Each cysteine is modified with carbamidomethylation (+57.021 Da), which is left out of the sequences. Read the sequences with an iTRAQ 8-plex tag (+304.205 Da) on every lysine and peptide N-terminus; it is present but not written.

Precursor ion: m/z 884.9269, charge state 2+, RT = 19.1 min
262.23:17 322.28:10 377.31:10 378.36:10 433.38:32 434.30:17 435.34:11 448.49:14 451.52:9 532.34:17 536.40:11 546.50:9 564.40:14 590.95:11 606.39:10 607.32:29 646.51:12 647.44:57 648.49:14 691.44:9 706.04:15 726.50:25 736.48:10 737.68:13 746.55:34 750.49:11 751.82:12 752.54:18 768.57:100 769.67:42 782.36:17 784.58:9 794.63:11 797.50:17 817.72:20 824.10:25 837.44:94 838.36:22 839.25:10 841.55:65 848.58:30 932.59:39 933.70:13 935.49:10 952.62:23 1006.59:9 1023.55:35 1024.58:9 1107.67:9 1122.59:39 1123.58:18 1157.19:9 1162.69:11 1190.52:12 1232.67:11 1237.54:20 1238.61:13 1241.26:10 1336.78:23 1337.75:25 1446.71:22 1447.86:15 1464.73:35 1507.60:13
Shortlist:
1. QVDVADTESEESR (0.99)
PTMs: only the fixed ones
Formula: C64[13C]7H117N20[15N]O31
Monoisotopic mass: 1767.8430 Da
Intensity explained: 44%
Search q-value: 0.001
Assigned peaks:
837.44	y7+
647.44	b3+
1122.59	y10+
932.59	b6+
1023.55	y9+
746.55	b4+
433.38	b1+
607.32	y5+
952.62	y8+
1336.78	y12+
838.36	y7+ isotope
1237.54	y11+
1123.58	y10+ isotope
262.23	y2+
532.34	b2+
648.49	b3+ isotope
1238.61	y11+ isotope
933.70	b6+ isotope
1232.67	b9-NH3+
1162.69	b8+
736.48	y6+
935.49	y8-NH3+
1024.58	y9+ isotope

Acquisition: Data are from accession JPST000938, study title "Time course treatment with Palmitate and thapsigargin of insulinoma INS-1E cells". Sample species: Rattus rattus. Conditions of this sample: material: INS-1E insulinoma cells; strain: INS-1E. The proteins had been digested by trypsin. Fragmentation was carried out by CID, with LTQ Orbitrap Velos as the instrument. Expect fragment mass errors of up to 0.5 m/z.